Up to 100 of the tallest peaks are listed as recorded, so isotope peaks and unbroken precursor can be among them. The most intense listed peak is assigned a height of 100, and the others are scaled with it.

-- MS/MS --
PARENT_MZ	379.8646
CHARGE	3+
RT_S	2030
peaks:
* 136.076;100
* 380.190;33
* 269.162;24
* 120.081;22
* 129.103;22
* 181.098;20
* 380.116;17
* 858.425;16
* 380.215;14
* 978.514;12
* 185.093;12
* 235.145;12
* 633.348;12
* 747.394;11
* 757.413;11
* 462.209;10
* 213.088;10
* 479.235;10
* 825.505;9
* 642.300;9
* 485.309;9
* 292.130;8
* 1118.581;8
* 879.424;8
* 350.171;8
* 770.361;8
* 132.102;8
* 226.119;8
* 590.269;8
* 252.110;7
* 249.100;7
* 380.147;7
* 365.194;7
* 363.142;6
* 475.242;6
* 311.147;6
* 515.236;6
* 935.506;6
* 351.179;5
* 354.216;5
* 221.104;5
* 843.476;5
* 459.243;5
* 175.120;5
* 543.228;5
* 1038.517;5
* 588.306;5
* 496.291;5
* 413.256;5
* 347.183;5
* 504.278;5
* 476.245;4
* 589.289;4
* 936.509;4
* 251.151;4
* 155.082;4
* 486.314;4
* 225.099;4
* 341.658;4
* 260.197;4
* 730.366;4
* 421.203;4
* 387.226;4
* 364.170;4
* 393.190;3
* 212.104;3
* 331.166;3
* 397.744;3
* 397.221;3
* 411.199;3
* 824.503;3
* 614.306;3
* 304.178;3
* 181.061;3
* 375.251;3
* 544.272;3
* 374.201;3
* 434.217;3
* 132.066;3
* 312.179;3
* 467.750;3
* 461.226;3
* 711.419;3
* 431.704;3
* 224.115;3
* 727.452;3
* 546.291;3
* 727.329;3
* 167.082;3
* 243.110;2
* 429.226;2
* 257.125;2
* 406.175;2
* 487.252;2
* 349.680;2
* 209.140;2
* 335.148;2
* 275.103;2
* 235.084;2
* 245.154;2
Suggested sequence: VYQNHVQHL
P(correct): 99%
Not ruled out: none
Modifications: none
Molecular formula: C51H76N16O14
Monoisotopic mass: 1136.5727 Da
Precursor error: -0.6 ppm
Matched intensity: 33%
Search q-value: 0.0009
Observed mass: 1136.572 Da
Stretches of unproven order: Y2-Q3
Matched peaks:
- y1, 132.102
- Imm-Y, 136.076
- a2, 235.145
- y2-H2O, 251.151
- y2, 269.162
- internal NHV, 351.179
- internal HVQ, 365.194
- y6^2+, 374.201
- y3, 397.221
- internal YQN, 406.175
- internal QNHV, 479.235
- y4, 496.291
- a5, 614.306
- y5, 633.348
- b5, 642.300
- y6-NH3, 730.366
- y6, 747.394
- y7-NH3, 858.425
- y8, 1038.517

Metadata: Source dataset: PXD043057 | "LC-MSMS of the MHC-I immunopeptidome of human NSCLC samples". Biological source: Homo sapiens. Sample conditions: material: lung tumor tissue; clinical group: non-small cell lung carcinoma; extract: MHC class I immunoprecipitation (W6/32), eluted peptides. The spectra come from peptides that were not subjected to protease digestion. The peptides were measured on orbitrap.